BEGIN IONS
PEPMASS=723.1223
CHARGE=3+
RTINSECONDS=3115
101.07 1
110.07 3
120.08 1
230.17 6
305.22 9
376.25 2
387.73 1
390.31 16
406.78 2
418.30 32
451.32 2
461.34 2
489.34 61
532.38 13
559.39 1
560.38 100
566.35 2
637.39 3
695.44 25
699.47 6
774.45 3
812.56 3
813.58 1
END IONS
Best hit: (tmtpro)-ALPLIVGAQLIHADK(tmtpro)
Estimated probability: 99%
Chemical formula: C88[13C]14H173N21[15N]4O25
Theoretical neutral mass: 2166.3386 Da
Error: +3.0 ppm
Bond coverage: 8 of 14
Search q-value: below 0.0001
Protein's organism: Mus musculus
Neutral mass: 2166.345 Da
Explained peaks:
b2	489.34
whole tag	305.22
b4	699.47
b5	812.56
y3	637.39
y4	774.45
b1	376.25
y2	566.35
a2	461.34
y1	451.32
y4 2+	387.73

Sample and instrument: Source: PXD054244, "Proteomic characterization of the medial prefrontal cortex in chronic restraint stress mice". The analysed material came from Mus musculus. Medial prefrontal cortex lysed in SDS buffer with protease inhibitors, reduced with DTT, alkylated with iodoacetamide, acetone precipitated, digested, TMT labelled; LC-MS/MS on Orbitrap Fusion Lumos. Sample details: material: medial prefrontal cortex. Proteolysis: trypsin. Measurements were performed with Orbitrap Fusion Lumos as the instrument.